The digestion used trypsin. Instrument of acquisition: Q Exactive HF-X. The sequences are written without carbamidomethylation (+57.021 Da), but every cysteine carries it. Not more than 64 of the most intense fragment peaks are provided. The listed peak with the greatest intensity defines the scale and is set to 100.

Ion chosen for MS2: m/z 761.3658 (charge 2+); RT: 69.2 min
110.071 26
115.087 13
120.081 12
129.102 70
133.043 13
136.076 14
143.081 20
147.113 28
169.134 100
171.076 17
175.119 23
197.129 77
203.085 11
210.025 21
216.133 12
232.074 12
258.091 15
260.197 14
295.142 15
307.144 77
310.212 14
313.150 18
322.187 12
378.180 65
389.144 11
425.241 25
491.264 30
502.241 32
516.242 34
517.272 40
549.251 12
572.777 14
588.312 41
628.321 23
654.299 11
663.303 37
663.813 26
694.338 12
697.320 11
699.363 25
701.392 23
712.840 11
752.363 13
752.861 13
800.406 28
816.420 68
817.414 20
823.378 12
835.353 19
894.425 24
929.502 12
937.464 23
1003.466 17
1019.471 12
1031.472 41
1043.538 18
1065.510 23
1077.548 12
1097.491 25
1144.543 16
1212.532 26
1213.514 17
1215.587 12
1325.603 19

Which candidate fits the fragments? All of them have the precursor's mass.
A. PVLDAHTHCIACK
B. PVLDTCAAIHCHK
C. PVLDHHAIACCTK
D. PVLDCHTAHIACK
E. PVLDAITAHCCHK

D. Matched b and y fragment ions: 18 for A, 11 for B, 12 for C, 24 for D and 10 for E.

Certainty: very strong
Identified fragments: 110.071 (H immonium), 129.102 (y1-18), 133.043 (C(cam) immonium), 147.113 (y1), 169.134 (a2), 197.129 (b2), 232.074 (int(AC)), 307.144 (y2), 310.212 (b3), 322.187 (int(AHI)), 378.180 (y3), 425.241 (b4), 491.264 (y4), 516.242 (b9^2), 549.251 (y9^2), 572.777 (b10^2), 628.321 (y5), 654.299 (y11-18^2), 663.303 (y11^2), 699.363 (y6), 712.840 (y12^2), 752.363 (parent-18^2), 752.861 (parent-17^2), 800.406 (y7), 823.378 (b7), 894.425 (b8), 937.464 (y8), 1031.472 (b9), 1097.491 (y9), 1144.543 (b10), 1212.532 (y10), 1215.587 (b11), 1325.603 (y11)